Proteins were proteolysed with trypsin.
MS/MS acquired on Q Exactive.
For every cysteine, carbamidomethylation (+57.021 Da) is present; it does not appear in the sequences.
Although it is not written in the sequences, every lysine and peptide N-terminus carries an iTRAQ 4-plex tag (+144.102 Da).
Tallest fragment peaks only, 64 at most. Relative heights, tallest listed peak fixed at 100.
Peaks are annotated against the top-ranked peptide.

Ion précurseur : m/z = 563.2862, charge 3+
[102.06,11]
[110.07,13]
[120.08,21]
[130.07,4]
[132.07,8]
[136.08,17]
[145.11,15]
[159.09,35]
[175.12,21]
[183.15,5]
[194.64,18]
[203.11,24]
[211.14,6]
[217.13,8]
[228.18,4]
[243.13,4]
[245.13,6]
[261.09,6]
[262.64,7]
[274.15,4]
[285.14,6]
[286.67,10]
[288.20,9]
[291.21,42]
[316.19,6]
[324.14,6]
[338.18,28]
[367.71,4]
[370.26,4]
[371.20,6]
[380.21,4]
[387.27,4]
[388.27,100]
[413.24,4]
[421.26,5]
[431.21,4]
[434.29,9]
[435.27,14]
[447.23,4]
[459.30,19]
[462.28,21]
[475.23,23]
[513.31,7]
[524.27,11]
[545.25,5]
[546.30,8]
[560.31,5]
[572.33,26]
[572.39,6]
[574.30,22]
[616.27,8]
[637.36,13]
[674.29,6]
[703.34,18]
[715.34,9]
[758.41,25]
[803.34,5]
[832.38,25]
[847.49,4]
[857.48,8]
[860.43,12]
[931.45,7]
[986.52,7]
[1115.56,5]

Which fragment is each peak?
| m/z | ion |
|---|---|
| 102.06 | E immonium |
| 120.08 | F immonium |
| 136.08 | Y immonium |
| 145.11 | cleaved tag |
| 175.12 | y1+ |
| 338.18 | y2+ |
| 434.29 | a3+ |
| 462.28 | b3+ |
| 616.27 | y4+ |
| 715.34 | y5+ |
| 860.43 | b7+ |

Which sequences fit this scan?
LGFPEDGLVYDYR (prob. 0.99)

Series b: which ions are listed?
b3 and b7.